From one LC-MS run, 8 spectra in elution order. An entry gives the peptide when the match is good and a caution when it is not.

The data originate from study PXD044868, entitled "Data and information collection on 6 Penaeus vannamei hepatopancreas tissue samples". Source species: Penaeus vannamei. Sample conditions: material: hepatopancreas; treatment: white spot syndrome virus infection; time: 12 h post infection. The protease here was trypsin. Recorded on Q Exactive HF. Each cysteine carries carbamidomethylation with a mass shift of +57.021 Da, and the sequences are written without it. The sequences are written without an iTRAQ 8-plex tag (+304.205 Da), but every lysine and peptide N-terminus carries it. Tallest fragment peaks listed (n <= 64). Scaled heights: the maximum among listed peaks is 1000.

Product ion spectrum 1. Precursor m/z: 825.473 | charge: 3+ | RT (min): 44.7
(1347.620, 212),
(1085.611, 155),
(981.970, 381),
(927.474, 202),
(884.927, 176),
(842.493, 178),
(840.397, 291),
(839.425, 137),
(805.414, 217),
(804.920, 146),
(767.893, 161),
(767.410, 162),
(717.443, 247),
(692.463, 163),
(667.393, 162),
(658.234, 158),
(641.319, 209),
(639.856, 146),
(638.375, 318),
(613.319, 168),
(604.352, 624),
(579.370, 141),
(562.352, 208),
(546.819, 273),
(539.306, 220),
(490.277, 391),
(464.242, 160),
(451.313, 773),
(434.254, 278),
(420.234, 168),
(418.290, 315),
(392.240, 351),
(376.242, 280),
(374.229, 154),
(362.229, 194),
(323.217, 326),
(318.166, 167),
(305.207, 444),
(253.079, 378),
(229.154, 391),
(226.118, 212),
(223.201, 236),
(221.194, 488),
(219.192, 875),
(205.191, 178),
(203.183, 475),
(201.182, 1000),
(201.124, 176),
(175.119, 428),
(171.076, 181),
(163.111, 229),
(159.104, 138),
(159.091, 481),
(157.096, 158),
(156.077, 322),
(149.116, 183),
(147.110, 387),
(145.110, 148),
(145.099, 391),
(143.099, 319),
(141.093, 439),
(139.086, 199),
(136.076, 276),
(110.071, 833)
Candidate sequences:
1. SIAEETVADLEKEK [tentative]
Interpreted peaks:
(1347.620, 212) "n/a",
(1085.611, 155) "n/a",
(981.970, 381) "n/a",
(927.474, 202) "n/a",
(884.927, 176) "n/a",
(842.493, 178) "n/a",
(840.397, 291) "n/a",
(839.425, 137) "n/a",
(805.414, 217) "n/a",
(804.920, 146) "n/a",
(767.893, 161) "n/a",
(767.410, 162) "n/a",
(717.443, 247) "n/a",
(692.463, 163) "n/a",
(667.393, 162) "n/a",
(658.234, 158) "n/a",
(641.319, 209) "n/a",
(639.856, 146) "n/a",
(638.375, 318) "n/a",
(613.319, 168) "n/a",
(604.352, 624) "n/a",
(579.370, 141) "n/a",
(562.352, 208) "y2-H2O",
(546.819, 273) "n/a",
(539.306, 220) "n/a",
(490.277, 391) "n/a",
(464.242, 160) "n/a",
(451.313, 773) "y1",
(434.254, 278) "n/a",
(420.234, 168) "n/a",
(418.290, 315) "n/a",
(392.240, 351) "b1",
(376.242, 280) "n/a",
(374.229, 154) "n/a",
(362.229, 194) "n/a",
(323.217, 326) "n/a",
(318.166, 167) "n/a",
(305.207, 444) "n/a",
(253.079, 378) "n/a",
(229.154, 391) "n/a",
(226.118, 212) "n/a",
(223.201, 236) "n/a",
(221.194, 488) "n/a",
(219.192, 875) "n/a",
(205.191, 178) "n/a",
(203.183, 475) "n/a",
(201.182, 1000) "n/a",
(201.124, 176) "n/a",
(175.119, 428) "n/a",
(171.076, 181) "n/a",
(163.111, 229) "n/a",
(159.104, 138) "n/a",
(159.091, 481) "n/a",
(157.096, 158) "n/a",
(156.077, 322) "n/a",
(149.116, 183) "n/a",
(147.110, 387) "n/a",
(145.110, 148) "n/a",
(145.099, 391) "n/a",
(143.099, 319) "n/a",
(141.093, 439) "n/a",
(139.086, 199) "n/a",
(136.076, 276) "n/a",
(110.071, 833) "n/a"

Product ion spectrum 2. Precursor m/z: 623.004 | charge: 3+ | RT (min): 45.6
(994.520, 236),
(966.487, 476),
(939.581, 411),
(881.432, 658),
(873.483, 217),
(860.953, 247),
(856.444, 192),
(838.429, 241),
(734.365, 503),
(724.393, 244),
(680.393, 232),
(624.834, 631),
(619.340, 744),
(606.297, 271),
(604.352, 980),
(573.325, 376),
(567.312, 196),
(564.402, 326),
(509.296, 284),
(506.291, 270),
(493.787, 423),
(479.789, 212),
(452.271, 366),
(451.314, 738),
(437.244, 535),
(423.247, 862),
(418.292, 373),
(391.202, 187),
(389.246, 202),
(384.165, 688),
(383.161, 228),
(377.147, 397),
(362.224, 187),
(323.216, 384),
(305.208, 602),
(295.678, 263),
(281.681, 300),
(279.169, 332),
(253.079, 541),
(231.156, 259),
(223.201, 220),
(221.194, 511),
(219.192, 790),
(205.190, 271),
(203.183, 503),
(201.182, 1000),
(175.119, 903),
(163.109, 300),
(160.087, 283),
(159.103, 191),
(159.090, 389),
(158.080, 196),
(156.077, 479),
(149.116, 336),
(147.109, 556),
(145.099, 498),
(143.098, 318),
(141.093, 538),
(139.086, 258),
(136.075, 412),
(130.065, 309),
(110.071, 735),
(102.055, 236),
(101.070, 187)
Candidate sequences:
1. REPWLFDTETLR [firm]
Monoisotopic mass: 1865.9943 Da; Share of listed intensity explained: 30%; Bond coverage: 8 of 11; Protein match: Glucosidase II subunit alpha (C7M84_001073, A0A3R7PRD0)
Interpreted peaks:
(994.520, 236) "y8",
(966.487, 476) "n/a",
(939.581, 411) "n/a",
(881.432, 658) "y7",
(873.483, 217) "b4",
(860.953, 247) "n/a",
(856.444, 192) "b4-NH3",
(838.429, 241) "b11-NH3^2",
(734.365, 503) "y6",
(724.393, 244) "n/a",
(680.393, 232) "n/a",
(624.834, 631) "b7^2",
(619.340, 744) "y5",
(606.297, 271) "n/a",
(604.352, 980) "n/a",
(573.325, 376) "b2-NH3",
(567.312, 196) "b6^2",
(564.402, 326) "n/a",
(509.296, 284) "n/a",
(506.291, 270) "n/a",
(493.787, 423) "b5^2",
(479.789, 212) "n/a",
(452.271, 366) "n/a",
(451.314, 738) "n/a",
(437.244, 535) "b4^2",
(423.247, 862) "n/a",
(418.292, 373) "n/a",
(391.202, 187) "n/a",
(389.246, 202) "y3",
(384.165, 688) "n/a",
(383.161, 228) "n/a",
(377.147, 397) "n/a",
(362.224, 187) "n/a",
(323.216, 384) "n/a",
(305.208, 602) "cleaved tag",
(295.678, 263) "b2^2",
(281.681, 300) "n/a",
(279.169, 332) "n/a",
(253.079, 541) "n/a",
(231.156, 259) "b1^2",
(223.201, 220) "n/a",
(221.194, 511) "n/a",
(219.192, 790) "n/a",
(205.190, 271) "n/a",
(203.183, 503) "n/a",
(201.182, 1000) "n/a",
(175.119, 903) "y1",
(163.109, 300) "n/a",
(160.087, 283) "n/a",
(159.103, 191) "n/a",
(159.090, 389) "W immonium",
(158.080, 196) "n/a",
(156.077, 479) "n/a",
(149.116, 336) "n/a",
(147.109, 556) "n/a",
(145.099, 498) "n/a",
(143.098, 318) "n/a",
(141.093, 538) "n/a",
(139.086, 258) "n/a",
(136.075, 412) "n/a",
(130.065, 309) "n/a",
(110.071, 735) "n/a",
(102.055, 236) "E immonium",
(101.070, 187) "n/a"

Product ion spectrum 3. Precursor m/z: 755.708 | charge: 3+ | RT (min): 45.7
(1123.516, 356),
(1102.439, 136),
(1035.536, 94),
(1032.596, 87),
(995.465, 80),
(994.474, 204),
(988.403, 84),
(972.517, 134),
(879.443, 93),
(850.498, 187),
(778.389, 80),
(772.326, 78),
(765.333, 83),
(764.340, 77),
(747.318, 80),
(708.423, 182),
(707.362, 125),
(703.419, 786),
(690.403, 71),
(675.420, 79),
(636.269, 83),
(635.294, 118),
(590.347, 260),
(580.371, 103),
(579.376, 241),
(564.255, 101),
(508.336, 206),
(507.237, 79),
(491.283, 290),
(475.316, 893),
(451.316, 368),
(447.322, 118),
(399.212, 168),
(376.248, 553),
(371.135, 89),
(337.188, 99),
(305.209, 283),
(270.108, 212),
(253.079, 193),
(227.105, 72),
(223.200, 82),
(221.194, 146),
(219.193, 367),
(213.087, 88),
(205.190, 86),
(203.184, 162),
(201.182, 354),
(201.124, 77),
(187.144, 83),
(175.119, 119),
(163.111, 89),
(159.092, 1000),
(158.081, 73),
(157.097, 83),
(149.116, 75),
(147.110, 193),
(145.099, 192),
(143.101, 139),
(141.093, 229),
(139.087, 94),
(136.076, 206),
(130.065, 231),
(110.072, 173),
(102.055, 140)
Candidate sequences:
1. GEVLFVTINTDEEDHSR [good]
Monoisotopic mass: 2264.1228 Da; Share of listed intensity explained: 21%; Bond coverage: 9 of 16
Interpreted peaks:
(1123.516, 356) "n/a",
(1102.439, 136) "y9",
(1035.536, 94) "n/a",
(1032.596, 87) "b7-H2O",
(995.465, 80) "n/a",
(994.474, 204) "n/a",
(988.403, 84) "y8",
(972.517, 134) "n/a",
(879.443, 93) "n/a",
(850.498, 187) "b5",
(778.389, 80) "n/a",
(772.326, 78) "y6",
(765.333, 83) "n/a",
(764.340, 77) "n/a",
(747.318, 80) "n/a",
(708.423, 182) "n/a",
(707.362, 125) "n/a",
(703.419, 786) "b4",
(690.403, 71) "n/a",
(675.420, 79) "n/a",
(636.269, 83) "n/a",
(635.294, 118) "n/a",
(590.347, 260) "b3",
(580.371, 103) "n/a",
(579.376, 241) "n/a",
(564.255, 101) "n/a",
(508.336, 206) "n/a",
(507.237, 79) "n/a",
(491.283, 290) "b2",
(475.316, 893) "n/a",
(451.316, 368) "n/a",
(447.322, 118) "n/a",
(399.212, 168) "y3",
(376.248, 553) "n/a",
(371.135, 89) "n/a",
(337.188, 99) "n/a",
(305.209, 283) "n/a",
(270.108, 212) "n/a",
(253.079, 193) "n/a",
(227.105, 72) "n/a",
(223.200, 82) "n/a",
(221.194, 146) "n/a",
(219.193, 367) "n/a",
(213.087, 88) "n/a",
(205.190, 86) "n/a",
(203.184, 162) "n/a",
(201.182, 354) "n/a",
(201.124, 77) "n/a",
(187.144, 83) "n/a",
(175.119, 119) "y1",
(163.111, 89) "n/a",
(159.092, 1000) "n/a",
(158.081, 73) "n/a",
(157.097, 83) "n/a",
(149.116, 75) "n/a",
(147.110, 193) "n/a",
(145.099, 192) "n/a",
(143.101, 139) "n/a",
(141.093, 229) "n/a",
(139.087, 94) "n/a",
(136.076, 206) "n/a",
(130.065, 231) "n/a",
(110.072, 173) "H immonium",
(102.055, 140) "E immonium"

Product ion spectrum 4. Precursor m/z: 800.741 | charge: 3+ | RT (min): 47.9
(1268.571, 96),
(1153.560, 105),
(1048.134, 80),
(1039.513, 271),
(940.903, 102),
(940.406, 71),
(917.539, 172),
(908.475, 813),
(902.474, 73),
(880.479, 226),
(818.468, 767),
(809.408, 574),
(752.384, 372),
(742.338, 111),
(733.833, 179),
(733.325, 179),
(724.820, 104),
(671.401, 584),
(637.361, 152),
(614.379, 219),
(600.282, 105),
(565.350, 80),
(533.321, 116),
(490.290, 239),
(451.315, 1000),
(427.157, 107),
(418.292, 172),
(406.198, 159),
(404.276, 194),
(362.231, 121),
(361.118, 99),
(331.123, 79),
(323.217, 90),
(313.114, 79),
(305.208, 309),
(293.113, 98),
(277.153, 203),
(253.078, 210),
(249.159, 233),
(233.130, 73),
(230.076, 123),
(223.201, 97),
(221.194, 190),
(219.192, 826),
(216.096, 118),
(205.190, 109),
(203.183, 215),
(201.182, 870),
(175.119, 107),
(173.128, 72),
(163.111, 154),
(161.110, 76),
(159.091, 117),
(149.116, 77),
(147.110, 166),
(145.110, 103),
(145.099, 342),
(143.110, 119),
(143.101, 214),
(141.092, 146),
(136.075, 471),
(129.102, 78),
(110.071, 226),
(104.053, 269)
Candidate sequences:
1. GGAFDGVMNDNTVFGYK [firm]
Monoisotopic mass: 2399.2041 Da; Share of listed intensity explained: 49%; Bond coverage: 14 of 16; Protein match: EH domain-containing protein 1 (C7M84_003308, A0A3R7N5R2)
Interpreted peaks:
(1268.571, 96) "b10",
(1153.560, 105) "b9",
(1048.134, 80) "n/a",
(1039.513, 271) "b8",
(940.903, 102) "n/a",
(940.406, 71) "n/a",
(917.539, 172) "y5",
(908.475, 813) "b7",
(902.474, 73) "n/a",
(880.479, 226) "a7",
(818.468, 767) "y4",
(809.408, 574) "b6",
(752.384, 372) "b5",
(742.338, 111) "n/a",
(733.833, 179) "n/a",
(733.325, 179) "n/a",
(724.820, 104) "n/a",
(671.401, 584) "y3",
(637.361, 152) "b4",
(614.379, 219) "y2",
(600.282, 105) "n/a",
(565.350, 80) "n/a",
(533.321, 116) "n/a",
(490.290, 239) "b3",
(451.315, 1000) "y1",
(427.157, 107) "n/a",
(418.292, 172) "n/a",
(406.198, 159) "n/a",
(404.276, 194) "n/a",
(362.231, 121) "b1",
(361.118, 99) "internal MND",
(331.123, 79) "internal DNT",
(323.217, 90) "n/a",
(313.114, 79) "internal DNT-H2O",
(305.208, 309) "n/a",
(293.113, 98) "n/a",
(277.153, 203) "n/a",
(253.078, 210) "n/a",
(249.159, 233) "n/a",
(233.130, 73) "n/a",
(230.076, 123) "internal ND",
(223.201, 97) "n/a",
(221.194, 190) "n/a",
(219.192, 826) "n/a",
(216.096, 118) "internal NT",
(205.190, 109) "n/a",
(203.183, 215) "n/a",
(201.182, 870) "n/a",
(175.119, 107) "n/a",
(173.128, 72) "n/a",
(163.111, 154) "n/a",
(161.110, 76) "n/a",
(159.091, 117) "n/a",
(149.116, 77) "n/a",
(147.110, 166) "n/a",
(145.110, 103) "n/a",
(145.099, 342) "n/a",
(143.110, 119) "n/a",
(143.101, 214) "n/a",
(141.092, 146) "n/a",
(136.075, 471) "Y immonium",
(129.102, 78) "n/a",
(110.071, 226) "n/a",
(104.053, 269) "M immonium"

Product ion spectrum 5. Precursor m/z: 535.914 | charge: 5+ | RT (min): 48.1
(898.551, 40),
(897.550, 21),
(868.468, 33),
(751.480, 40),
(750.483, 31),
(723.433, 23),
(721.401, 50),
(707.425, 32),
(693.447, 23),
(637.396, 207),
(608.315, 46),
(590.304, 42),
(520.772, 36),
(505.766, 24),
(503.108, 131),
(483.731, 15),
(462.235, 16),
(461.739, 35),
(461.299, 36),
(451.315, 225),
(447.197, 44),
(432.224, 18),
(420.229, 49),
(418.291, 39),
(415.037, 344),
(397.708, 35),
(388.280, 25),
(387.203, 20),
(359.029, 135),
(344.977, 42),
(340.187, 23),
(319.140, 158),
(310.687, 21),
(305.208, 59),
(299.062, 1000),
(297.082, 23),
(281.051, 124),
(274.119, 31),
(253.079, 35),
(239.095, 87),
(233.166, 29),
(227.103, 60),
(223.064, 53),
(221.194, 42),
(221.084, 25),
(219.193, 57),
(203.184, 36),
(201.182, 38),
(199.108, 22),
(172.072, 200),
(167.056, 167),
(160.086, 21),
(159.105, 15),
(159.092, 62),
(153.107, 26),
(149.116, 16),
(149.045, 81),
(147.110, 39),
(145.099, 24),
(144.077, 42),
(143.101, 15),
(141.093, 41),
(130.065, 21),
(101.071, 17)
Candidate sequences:
1. DSTLFIKPELTANWK [good]
Monoisotopic mass: 2674.5462 Da; Share of listed intensity explained: 16%; Bond coverage: 6 of 14
Interpreted peaks:
(898.551, 40) "n/a",
(897.550, 21) "n/a",
(868.468, 33) "b5",
(751.480, 40) "n/a",
(750.483, 31) "n/a",
(723.433, 23) "n/a",
(721.401, 50) "b4",
(707.425, 32) "b7^2",
(693.447, 23) "n/a",
(637.396, 207) "y2",
(608.315, 46) "b3",
(590.304, 42) "b3-H2O",
(520.772, 36) "n/a",
(505.766, 24) "n/a",
(503.108, 131) "n/a",
(483.731, 15) "n/a",
(462.235, 16) "n/a",
(461.739, 35) "n/a",
(461.299, 36) "n/a",
(451.315, 225) "y1",
(447.197, 44) "n/a",
(432.224, 18) "n/a",
(420.229, 49) "n/a",
(418.291, 39) "n/a",
(415.037, 344) "n/a",
(397.708, 35) "n/a",
(388.280, 25) "n/a",
(387.203, 20) "n/a",
(359.029, 135) "n/a",
(344.977, 42) "n/a",
(340.187, 23) "n/a",
(319.140, 158) "n/a",
(310.687, 21) "y2-NH3^2",
(305.208, 59) "n/a",
(299.062, 1000) "n/a",
(297.082, 23) "n/a",
(281.051, 124) "n/a",
(274.119, 31) "n/a",
(253.079, 35) "n/a",
(239.095, 87) "n/a",
(233.166, 29) "n/a",
(227.103, 60) "n/a",
(223.064, 53) "n/a",
(221.194, 42) "n/a",
(221.084, 25) "n/a",
(219.193, 57) "n/a",
(203.184, 36) "n/a",
(201.182, 38) "n/a",
(199.108, 22) "n/a",
(172.072, 200) "n/a",
(167.056, 167) "n/a",
(160.086, 21) "n/a",
(159.105, 15) "n/a",
(159.092, 62) "W immonium",
(153.107, 26) "n/a",
(149.116, 16) "n/a",
(149.045, 81) "n/a",
(147.110, 39) "n/a",
(145.099, 24) "n/a",
(144.077, 42) "n/a",
(143.101, 15) "n/a",
(141.093, 41) "n/a",
(130.065, 21) "n/a",
(101.071, 17) "n/a"

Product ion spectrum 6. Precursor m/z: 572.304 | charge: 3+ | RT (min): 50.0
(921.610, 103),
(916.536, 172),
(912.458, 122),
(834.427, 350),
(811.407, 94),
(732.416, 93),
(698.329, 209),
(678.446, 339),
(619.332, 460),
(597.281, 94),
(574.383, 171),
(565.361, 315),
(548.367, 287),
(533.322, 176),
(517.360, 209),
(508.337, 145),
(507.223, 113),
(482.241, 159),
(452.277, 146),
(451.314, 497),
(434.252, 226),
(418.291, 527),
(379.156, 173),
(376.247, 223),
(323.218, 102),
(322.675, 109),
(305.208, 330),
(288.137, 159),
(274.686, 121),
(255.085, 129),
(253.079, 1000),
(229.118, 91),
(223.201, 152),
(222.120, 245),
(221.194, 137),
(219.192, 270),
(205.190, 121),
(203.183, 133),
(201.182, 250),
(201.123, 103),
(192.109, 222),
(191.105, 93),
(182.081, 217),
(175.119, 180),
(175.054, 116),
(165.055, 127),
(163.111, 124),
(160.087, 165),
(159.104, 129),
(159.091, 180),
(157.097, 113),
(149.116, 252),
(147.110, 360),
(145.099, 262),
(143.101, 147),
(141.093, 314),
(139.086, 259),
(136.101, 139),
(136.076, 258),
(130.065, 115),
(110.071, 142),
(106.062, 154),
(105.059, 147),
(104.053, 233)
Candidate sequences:
1. AQDLATLTQMYR [good]
Monoisotopic mass: 1713.9027 Da; Share of listed intensity explained: 15%; Bond coverage: 8 of 11; Protein match: Putative epoxide hydrolase 4 (C7M84_014807, A0A3R7PHY9)
Interpreted peaks:
(921.610, 103) "n/a",
(916.536, 172) "n/a",
(912.458, 122) "y7",
(834.427, 350) "n/a",
(811.407, 94) "y6",
(732.416, 93) "b4",
(698.329, 209) "y5",
(678.446, 339) "n/a",
(619.332, 460) "b3",
(597.281, 94) "y4",
(574.383, 171) "n/a",
(565.361, 315) "n/a",
(548.367, 287) "n/a",
(533.322, 176) "n/a",
(517.360, 209) "n/a",
(508.337, 145) "n/a",
(507.223, 113) "n/a",
(482.241, 159) "n/a",
(452.277, 146) "n/a",
(451.314, 497) "n/a",
(434.252, 226) "n/a",
(418.291, 527) "n/a",
(379.156, 173) "n/a",
(376.247, 223) "b1",
(323.218, 102) "n/a",
(322.675, 109) "n/a",
(305.208, 330) "n/a",
(288.137, 159) "n/a",
(274.686, 121) "n/a",
(255.085, 129) "n/a",
(253.079, 1000) "n/a",
(229.118, 91) "n/a",
(223.201, 152) "n/a",
(222.120, 245) "n/a",
(221.194, 137) "n/a",
(219.192, 270) "n/a",
(205.190, 121) "n/a",
(203.183, 133) "n/a",
(201.182, 250) "n/a",
(201.123, 103) "n/a",
(192.109, 222) "n/a",
(191.105, 93) "n/a",
(182.081, 217) "n/a",
(175.119, 180) "y1",
(175.054, 116) "n/a",
(165.055, 127) "n/a",
(163.111, 124) "n/a",
(160.087, 165) "n/a",
(159.104, 129) "n/a",
(159.091, 180) "n/a",
(157.097, 113) "n/a",
(149.116, 252) "n/a",
(147.110, 360) "n/a",
(145.099, 262) "n/a",
(143.101, 147) "n/a",
(141.093, 314) "n/a",
(139.086, 259) "n/a",
(136.101, 139) "n/a",
(136.076, 258) "Y immonium",
(130.065, 115) "n/a",
(110.071, 142) "n/a",
(106.062, 154) "n/a",
(105.059, 147) "n/a",
(104.053, 233) "M immonium"

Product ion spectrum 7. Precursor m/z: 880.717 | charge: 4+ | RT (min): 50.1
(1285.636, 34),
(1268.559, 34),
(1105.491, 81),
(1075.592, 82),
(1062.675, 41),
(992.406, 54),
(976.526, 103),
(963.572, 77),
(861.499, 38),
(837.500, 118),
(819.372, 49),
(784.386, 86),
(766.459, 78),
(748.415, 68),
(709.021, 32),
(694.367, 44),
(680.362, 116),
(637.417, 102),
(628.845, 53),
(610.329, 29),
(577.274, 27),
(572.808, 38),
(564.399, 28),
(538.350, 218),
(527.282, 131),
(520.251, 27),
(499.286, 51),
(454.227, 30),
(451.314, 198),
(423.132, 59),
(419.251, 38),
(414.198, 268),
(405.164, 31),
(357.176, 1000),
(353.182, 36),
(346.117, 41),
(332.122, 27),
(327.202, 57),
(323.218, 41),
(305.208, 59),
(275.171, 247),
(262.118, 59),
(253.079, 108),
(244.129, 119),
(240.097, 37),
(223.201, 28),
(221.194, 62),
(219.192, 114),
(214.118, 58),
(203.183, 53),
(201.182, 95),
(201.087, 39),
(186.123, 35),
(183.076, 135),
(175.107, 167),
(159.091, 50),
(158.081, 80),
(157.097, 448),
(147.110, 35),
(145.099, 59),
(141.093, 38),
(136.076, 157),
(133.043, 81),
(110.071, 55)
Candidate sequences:
1. NLTDIDVCANFLAPHDAVGQNIAEVSK [good]
Monoisotopic mass: 3518.8289 Da; Share of listed intensity explained: 20%; Bond coverage: 11 of 26; Protein match: SUMO-activating enzyme subunit 1 (C7M84_017612, A0A423SJU6)
Interpreted peaks:
(1285.636, 34) "b21^2",
(1268.559, 34) "n/a",
(1105.491, 81) "n/a",
(1075.592, 82) "b7",
(1062.675, 41) "n/a",
(992.406, 54) "n/a",
(976.526, 103) "b6",
(963.572, 77) "n/a",
(861.499, 38) "b5",
(837.500, 118) "y5",
(819.372, 49) "n/a",
(784.386, 86) "n/a",
(766.459, 78) "y4",
(748.415, 68) "b4",
(709.021, 32) "n/a",
(694.367, 44) "n/a",
(680.362, 116) "n/a",
(637.417, 102) "y3",
(628.845, 53) "n/a",
(610.329, 29) "n/a",
(577.274, 27) "n/a",
(572.808, 38) "n/a",
(564.399, 28) "n/a",
(538.350, 218) "y2",
(527.282, 131) "n/a",
(520.251, 27) "n/a",
(499.286, 51) "n/a",
(454.227, 30) "n/a",
(451.314, 198) "y1",
(423.132, 59) "n/a",
(419.251, 38) "b1",
(414.198, 268) "n/a",
(405.164, 31) "n/a",
(357.176, 1000) "n/a",
(353.182, 36) "n/a",
(346.117, 41) "n/a",
(332.122, 27) "n/a",
(327.202, 57) "n/a",
(323.218, 41) "n/a",
(305.208, 59) "n/a",
(275.171, 247) "n/a",
(262.118, 59) "n/a",
(253.079, 108) "n/a",
(244.129, 119) "n/a",
(240.097, 37) "n/a",
(223.201, 28) "n/a",
(221.194, 62) "n/a",
(219.192, 114) "n/a",
(214.118, 58) "n/a",
(203.183, 53) "n/a",
(201.182, 95) "n/a",
(201.087, 39) "n/a",
(186.123, 35) "n/a",
(183.076, 135) "n/a",
(175.107, 167) "n/a",
(159.091, 50) "n/a",
(158.081, 80) "n/a",
(157.097, 448) "n/a",
(147.110, 35) "n/a",
(145.099, 59) "n/a",
(141.093, 38) "n/a",
(136.076, 157) "n/a",
(133.043, 81) "C(cam) immonium",
(110.071, 55) "H immonium"

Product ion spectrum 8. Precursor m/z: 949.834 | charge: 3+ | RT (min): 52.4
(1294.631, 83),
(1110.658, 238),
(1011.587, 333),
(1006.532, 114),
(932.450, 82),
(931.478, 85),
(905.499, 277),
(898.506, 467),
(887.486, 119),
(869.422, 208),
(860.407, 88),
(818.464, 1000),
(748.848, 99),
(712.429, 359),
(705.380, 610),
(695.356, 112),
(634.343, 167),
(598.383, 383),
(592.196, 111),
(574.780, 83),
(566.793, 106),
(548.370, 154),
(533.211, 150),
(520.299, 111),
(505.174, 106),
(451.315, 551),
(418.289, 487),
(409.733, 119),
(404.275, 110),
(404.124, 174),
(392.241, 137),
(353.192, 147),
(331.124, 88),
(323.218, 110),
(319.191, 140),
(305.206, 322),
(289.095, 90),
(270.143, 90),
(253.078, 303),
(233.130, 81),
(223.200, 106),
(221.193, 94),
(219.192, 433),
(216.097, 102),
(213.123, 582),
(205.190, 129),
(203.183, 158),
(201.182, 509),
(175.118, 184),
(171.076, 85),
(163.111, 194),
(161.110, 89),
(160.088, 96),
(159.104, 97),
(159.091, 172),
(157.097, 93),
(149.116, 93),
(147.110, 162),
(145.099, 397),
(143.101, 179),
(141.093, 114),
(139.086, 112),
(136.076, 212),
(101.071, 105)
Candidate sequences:
1. SGANAISTCGADSQLVIWNFK [firm]
Monoisotopic mass: 2846.4846 Da; Share of listed intensity explained: 43%; Bond coverage: 14 of 20; Protein match: Actin-related protein 2/3 complex subunit (C7M84_002314, A0A3R7N738)
Interpreted peaks:
(1294.631, 83) "b11",
(1110.658, 238) "y6",
(1011.587, 333) "y5",
(1006.532, 114) "b8",
(932.450, 82) "n/a",
(931.478, 85) "n/a",
(905.499, 277) "b7",
(898.506, 467) "y4",
(887.486, 119) "b7-H2O",
(869.422, 208) "n/a",
(860.407, 88) "n/a",
(818.464, 1000) "b6",
(748.848, 99) "n/a",
(712.429, 359) "y3",
(705.380, 610) "b5",
(695.356, 112) "n/a",
(634.343, 167) "b4",
(598.383, 383) "y2",
(592.196, 111) "n/a",
(574.780, 83) "n/a",
(566.793, 106) "n/a",
(548.370, 154) "n/a",
(533.211, 150) "n/a",
(520.299, 111) "b3",
(505.174, 106) "n/a",
(451.315, 551) "y1",
(418.289, 487) "n/a",
(409.733, 119) "n/a",
(404.275, 110) "n/a",
(404.124, 174) "internal CGAD",
(392.241, 137) "b1",
(353.192, 147) "n/a",
(331.124, 88) "internal DSQ",
(323.218, 110) "n/a",
(319.191, 140) "n/a",
(305.206, 322) "n/a",
(289.095, 90) "internal CGA",
(270.143, 90) "n/a",
(253.078, 303) "n/a",
(233.130, 81) "n/a",
(223.200, 106) "n/a",
(221.193, 94) "n/a",
(219.192, 433) "n/a",
(216.097, 102) "n/a",
(213.123, 582) "n/a",
(205.190, 129) "n/a",
(203.183, 158) "n/a",
(201.182, 509) "n/a",
(175.118, 184) "n/a",
(171.076, 85) "n/a",
(163.111, 194) "n/a",
(161.110, 89) "n/a",
(160.088, 96) "n/a",
(159.104, 97) "n/a",
(159.091, 172) "W immonium",
(157.097, 93) "n/a",
(149.116, 93) "n/a",
(147.110, 162) "n/a",
(145.099, 397) "n/a",
(143.101, 179) "n/a",
(141.093, 114) "n/a",
(139.086, 112) "n/a",
(136.076, 212) "n/a",
(101.071, 105) "Q immonium"